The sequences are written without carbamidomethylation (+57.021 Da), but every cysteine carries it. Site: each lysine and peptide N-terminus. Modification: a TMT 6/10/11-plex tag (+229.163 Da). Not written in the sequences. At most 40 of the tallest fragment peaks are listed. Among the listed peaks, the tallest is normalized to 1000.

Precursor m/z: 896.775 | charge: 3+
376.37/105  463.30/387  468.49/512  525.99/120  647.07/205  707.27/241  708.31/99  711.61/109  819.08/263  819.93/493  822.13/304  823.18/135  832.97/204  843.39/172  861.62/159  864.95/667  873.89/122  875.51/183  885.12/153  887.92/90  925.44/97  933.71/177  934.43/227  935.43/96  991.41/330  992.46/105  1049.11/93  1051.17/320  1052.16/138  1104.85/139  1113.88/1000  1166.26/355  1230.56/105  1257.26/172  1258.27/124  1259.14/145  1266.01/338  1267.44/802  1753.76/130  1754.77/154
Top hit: QSFDDNDSEELEDKDSK
Match probability: 0.99
Modified residues: only the fixed ones
Calculated monoisotopic mass: 2687.3018 Da
Share of listed intensity explained: 61%
Cleavages seen: 11 of 16
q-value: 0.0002
Source protein: Eukaryotic translation initiation factor 5B (EIF5B, O60841)
Protein positions: 106-122
Organism: Homo sapiens
Precursor neutral mass: 2687.303 Da
Order not fixed by the main ion series: S2-F3, N6-D7, S8-E9, L11-E12, K14-D15
Fragment annotation:
  1113.88 b(15) 2+
  1267.44 b(9)
  819.93 b(12) 2+ or y(10) 2+
  463.30 y(2)
  1166.26 y(16) 2+
  991.41 y(13) 2+
  1051.17 b(7)
  822.13 b(5)
  707.27 b(4)
  934.43 y(12) 2+
  647.07 y(7) 2+
  1754.77 b(13) iso1
  1104.85 b(15)-H2O 2+ or b(15)-NH3 2+
  1052.16 b(7) iso1
  823.18 b(5) iso1
  1753.76 b(13)
  525.99 y(5) 2+
  711.61 y(8) 2+
  376.37 y(1)
  708.31 b(4) iso1
  925.44 y(12)-NH3 2+ or y(12)-H2O 2+
  1049.11 y(14) 2+

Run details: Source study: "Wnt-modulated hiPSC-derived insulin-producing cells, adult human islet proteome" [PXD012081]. Material from Homo sapiens was analysed. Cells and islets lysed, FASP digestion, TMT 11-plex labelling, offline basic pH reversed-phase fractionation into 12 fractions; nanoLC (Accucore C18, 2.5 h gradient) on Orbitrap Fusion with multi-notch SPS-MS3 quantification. Recorded for this sample: run type: fraction series; material: hiPSC-derived pancreatic endocrine cells and adult pancreatic islets (mixed in TMT pool); extract: basic pH reversed-phase peptide fraction. Digestion was done with trypsin. Instrument: Orbitrap Fusion (fragmentation by CID). The fragment scans are low resolution (about ±0.5 m/z).